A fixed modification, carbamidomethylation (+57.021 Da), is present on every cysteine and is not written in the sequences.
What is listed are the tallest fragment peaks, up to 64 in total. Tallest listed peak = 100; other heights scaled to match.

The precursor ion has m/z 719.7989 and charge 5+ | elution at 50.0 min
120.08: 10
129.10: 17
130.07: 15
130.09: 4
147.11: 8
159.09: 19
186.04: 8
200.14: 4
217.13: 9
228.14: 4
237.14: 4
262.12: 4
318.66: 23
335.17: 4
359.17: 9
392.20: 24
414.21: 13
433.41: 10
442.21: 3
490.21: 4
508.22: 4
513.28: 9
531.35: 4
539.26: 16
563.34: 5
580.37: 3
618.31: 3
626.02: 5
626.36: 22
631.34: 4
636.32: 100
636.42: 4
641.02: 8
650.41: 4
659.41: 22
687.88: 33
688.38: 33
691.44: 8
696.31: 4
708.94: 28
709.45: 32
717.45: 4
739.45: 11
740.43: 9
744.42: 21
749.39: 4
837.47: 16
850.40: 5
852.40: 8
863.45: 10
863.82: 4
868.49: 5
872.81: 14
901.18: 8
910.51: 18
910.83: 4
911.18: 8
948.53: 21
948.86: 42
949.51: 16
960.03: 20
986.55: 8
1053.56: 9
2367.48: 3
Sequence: (carb)-HRVAKKLQSGLVWTNCWLIRELNLPFGGMK
Conf.: 90%
Precursor error: +9.8 ppm | Intensity explained: 47% | Cleavages seen: 11 of 29 | Protein match: 2-aminomuconic semialdehyde dehydrogenase (ALDH8A1, Q9H2A2) | Location: 432-461 | Organism: Homo sapiens | Neutral mass: 3593.958 Da | Order taken from the database: H1-C16, R20-L22, G28-M29
Peak assignments: {"y1 +K": 147.11, "y3 +GM": 335.17, "y4 +G": 392.20, "y5 +F": 539.26, "y6 +P": 636.32, "y6++": 318.66, "y7 +L": 749.39, "y8 +N": 863.45, "y11++ +REL": 631.34, "y12++ +I": 687.88, "y13++ +L": 744.42, "y14++ +W": 837.47, "b23+++": 949.51, "y1-H2O": 129.10, "y1-NH3": 130.09, "internal FGG": 262.12, "internal PFGG": 359.17, "internal PFGGM": 490.21, "internal RELN": 513.28, "imm(F)": 120.08, "imm(W)": 159.09, "y12++ iso1": 688.38}

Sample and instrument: In terms of species, the sample is from Homo sapiens. Fragment ions were generated by HCD.